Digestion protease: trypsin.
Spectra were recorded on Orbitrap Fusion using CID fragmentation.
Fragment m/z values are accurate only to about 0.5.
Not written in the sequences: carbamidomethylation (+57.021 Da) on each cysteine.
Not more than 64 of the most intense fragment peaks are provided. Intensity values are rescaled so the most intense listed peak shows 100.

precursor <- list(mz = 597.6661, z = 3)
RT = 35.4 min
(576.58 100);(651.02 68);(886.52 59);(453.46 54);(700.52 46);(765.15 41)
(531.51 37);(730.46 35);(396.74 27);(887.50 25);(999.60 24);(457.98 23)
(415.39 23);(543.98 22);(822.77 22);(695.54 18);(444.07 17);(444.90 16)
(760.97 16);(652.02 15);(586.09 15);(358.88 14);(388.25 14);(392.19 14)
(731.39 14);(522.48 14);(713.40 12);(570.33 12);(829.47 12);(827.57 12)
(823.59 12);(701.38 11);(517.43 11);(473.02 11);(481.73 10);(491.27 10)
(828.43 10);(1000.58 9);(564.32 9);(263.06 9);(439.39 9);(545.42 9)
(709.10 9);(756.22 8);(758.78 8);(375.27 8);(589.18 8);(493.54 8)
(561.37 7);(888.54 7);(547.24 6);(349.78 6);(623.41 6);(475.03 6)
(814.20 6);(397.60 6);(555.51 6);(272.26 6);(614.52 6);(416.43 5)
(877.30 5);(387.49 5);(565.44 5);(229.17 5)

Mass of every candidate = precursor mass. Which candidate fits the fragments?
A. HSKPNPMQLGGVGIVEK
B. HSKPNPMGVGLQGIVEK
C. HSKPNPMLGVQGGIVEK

Best fit: C

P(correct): 99%
Peak assignments: 375.27 = y3; 396.74 = b7^2; 415.39 = y8^2; 444.07 = y9^2; 453.46 = b8^2; 481.73 = b9^2; 522.48 = b10-18^2; 531.51 = b10^2; 545.42 = y5; 547.24 = b5-17; 564.32 = b5; 614.52 = y12^2; 709.10 = b14^2; 713.40 = y7-17; 730.46 = y7; 731.39 = y7+i; 827.57 = y16^2; 829.47 = y8; 886.52 = y9; 887.50 = y9+i; 999.60 = y10; 1000.58 = y10+i